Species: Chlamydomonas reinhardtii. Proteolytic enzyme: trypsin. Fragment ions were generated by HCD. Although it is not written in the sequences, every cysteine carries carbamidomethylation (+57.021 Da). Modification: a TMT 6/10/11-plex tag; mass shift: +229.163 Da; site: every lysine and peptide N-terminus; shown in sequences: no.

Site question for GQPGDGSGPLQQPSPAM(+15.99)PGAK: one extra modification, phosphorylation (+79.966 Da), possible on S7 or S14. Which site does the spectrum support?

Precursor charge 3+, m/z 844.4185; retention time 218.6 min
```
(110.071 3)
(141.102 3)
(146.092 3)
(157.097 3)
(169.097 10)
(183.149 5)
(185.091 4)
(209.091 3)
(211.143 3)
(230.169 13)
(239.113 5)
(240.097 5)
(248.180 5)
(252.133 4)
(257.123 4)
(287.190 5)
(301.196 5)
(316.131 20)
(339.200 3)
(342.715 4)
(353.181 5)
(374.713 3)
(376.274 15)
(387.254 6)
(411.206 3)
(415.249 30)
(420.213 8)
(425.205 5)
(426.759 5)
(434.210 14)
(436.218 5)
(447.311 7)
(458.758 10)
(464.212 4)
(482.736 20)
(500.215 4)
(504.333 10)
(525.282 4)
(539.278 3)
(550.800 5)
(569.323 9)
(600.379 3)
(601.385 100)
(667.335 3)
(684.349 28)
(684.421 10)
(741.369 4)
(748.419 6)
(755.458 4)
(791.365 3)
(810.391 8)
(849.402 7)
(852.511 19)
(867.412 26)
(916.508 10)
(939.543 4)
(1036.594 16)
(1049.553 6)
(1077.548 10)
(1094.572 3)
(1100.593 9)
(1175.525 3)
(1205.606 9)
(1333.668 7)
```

Site = S7; peptide = GQPGDGS(+79.97)GPLQQPSPAM(+15.99)PGAK. Supporting ion data: y9++ at 550.800, y9 at 1100.593 and b10 at 1175.525. Fit: S7, not S14.

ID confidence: 99%
Interpreted peaks:
- internal PA-CO, 141.102
- internal PS-CO, 157.097
- internal PA, 169.097
- internal PL-CO, 183.149
- internal PS, 185.091
- internal PL, 211.143
- tag ion, 230.169
- internal QQ, 257.123
- b1, 287.190
- y4++, 301.196
- internal PAM(+15.99), 316.131
- internal PLQ, 339.200
- y5-CH4SO++, 342.715
- internal PSPA, 353.181
- y5++, 374.713
- y1, 376.274
- a2, 387.254
- b2, 415.249
- y7-CH4SO++, 426.759
- y2, 447.311
- y7++, 458.758
- internal PSPAM(+15.99), 500.215
- y3, 504.333
- y9++, 550.800
- b4, 569.323
- y4, 601.385
- b5, 684.349
- y5-CH4SO, 684.421
- b6, 741.369
- y5, 748.419
- y6-CH4SO, 755.458
- b7-H3PO4, 810.391
- y7-CH4SO, 852.511
- b8-H3PO4, 867.412
- y7, 916.508
- y8-CH4SO, 939.543
- y9-CH4SO, 1036.594
- b10-H3PO4, 1077.548
- y9, 1100.593
- b10, 1175.525
- b11-H3PO4, 1205.606
- b12-H3PO4, 1333.668